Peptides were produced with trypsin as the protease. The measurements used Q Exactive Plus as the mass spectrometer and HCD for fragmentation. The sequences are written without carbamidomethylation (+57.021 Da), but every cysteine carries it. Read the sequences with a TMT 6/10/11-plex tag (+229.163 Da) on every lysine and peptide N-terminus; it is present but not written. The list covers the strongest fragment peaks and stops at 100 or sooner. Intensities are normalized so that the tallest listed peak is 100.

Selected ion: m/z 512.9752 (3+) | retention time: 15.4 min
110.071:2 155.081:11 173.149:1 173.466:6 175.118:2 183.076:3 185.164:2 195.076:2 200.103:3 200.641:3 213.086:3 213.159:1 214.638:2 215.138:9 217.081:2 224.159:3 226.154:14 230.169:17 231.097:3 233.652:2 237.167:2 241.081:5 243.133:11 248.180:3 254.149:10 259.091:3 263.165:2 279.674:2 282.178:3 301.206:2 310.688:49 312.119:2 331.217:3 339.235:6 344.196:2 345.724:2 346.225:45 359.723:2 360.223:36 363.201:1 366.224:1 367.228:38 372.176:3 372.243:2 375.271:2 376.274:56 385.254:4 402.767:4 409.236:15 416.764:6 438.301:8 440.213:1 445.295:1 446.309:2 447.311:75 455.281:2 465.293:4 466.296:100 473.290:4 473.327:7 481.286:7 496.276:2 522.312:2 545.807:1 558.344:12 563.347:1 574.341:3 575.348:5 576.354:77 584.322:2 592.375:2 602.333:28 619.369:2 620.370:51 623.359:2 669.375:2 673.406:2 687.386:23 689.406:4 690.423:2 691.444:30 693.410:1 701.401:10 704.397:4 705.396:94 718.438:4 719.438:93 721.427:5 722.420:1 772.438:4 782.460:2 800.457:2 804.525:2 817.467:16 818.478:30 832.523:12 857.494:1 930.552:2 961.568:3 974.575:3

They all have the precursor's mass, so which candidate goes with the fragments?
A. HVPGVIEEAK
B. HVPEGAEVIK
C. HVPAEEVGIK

HVPGVIEEAK, labeled A.

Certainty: 99%
Peak labels: 466.296: b2 | 705.396: y4 | 719.438: b5 | 576.354: y3 | 447.311: y2 | 376.274: y1 | 620.370: b4 | 310.688: b4^2 | 367.228: b1 | 360.223: b5^2 | 818.478: y5 | 691.444: a5 | 687.386: y4-H2O | 230.169: cleaved tag | 832.523: b6 | 558.344: y3-H2O | 155.081: int PG | 243.133: int IE | 254.149: int VPG | 215.138: int IE-CO | 438.301: a2 | 481.286: b7^2 | 339.235: a1 | 416.764: b6^2 | 241.081: int EE-H2O | 259.091: int EE | 282.178: b3^2 | 961.568: b7 | 974.575: y7 | 224.159: y2^2 | 372.176: int IEE | 231.097: int EE-CO | 110.071: H immonium | 279.674: y3-H2O^2 | 233.652: b2^2 | 496.276: int PGVIE | 804.525: a6 | 185.164: int VI-CO | 344.196: y4-H2O^2 | 592.375: a4 | 563.347: b3 | 545.807: b8^2 | 213.159: int VI
Further peaks fit a co-eluting peptide: AATEVAQTDLPPTHPIR, charge 4, m/z 512.28; its peaks: 175.118: y1 | 372.243: b2 | 385.254: y3 | 473.290: b3 | 522.312: y4 | 602.333: b4 | 623.359: y5 | 701.401: b5 | 772.438: b6 | 817.467: y7 | 930.552: y8